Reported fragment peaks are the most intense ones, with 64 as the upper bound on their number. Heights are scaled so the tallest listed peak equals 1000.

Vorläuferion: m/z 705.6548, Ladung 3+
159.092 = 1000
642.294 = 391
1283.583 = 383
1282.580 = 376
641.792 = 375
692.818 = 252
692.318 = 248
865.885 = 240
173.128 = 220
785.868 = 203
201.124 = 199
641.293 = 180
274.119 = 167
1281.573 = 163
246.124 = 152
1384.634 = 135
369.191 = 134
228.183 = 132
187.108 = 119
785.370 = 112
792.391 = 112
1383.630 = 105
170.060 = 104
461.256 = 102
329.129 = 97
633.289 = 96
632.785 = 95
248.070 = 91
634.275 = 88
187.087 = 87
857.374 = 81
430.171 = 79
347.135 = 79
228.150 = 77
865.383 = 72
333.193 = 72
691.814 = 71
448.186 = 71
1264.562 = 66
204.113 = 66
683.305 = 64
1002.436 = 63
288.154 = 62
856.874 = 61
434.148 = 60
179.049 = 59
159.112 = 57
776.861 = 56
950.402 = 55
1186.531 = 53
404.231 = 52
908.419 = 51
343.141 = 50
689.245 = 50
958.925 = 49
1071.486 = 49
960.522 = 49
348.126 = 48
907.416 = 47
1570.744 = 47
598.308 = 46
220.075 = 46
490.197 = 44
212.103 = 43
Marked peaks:
333.193  y2 +WK
404.231  y3 +A
461.256  y4 +G
598.308  y5 +H
792.391  y6 +H[Carbamidomethyl]
907.416  y7 +D
1281.573  y10 +PNY
641.293  y10++
691.814  y11++ +T
201.124  b2 +IS
634.275  b5 +WC[Carbamidomethyl]S
1264.562  y10-NH3
632.785  y10-NH3++
683.305  y11-NH3++
369.191  b3-H2O
173.128  a2
288.154  int SVT
434.148  int SWC[Carbamidomethyl]
448.186  int C[Carbamidomethyl]SVT
490.197  int PNYD
159.092  W immonium
633.289  y10-NH3++ iso1
908.419  y7 iso1
Possible peptides:
#1 ISWC[Carbamidomethyl]SVTPNYDH[Carbamidomethyl]HGAWK (0.70)
Measured neutral mass: 2113.943 Da

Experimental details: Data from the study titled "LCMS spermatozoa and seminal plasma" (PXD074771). The sample derives from Equus caballus. Sample conditions: material: seminal plasma. Protease: trypsin. Note that the data were acquired on Q Exactive HF with HCD fragmentation.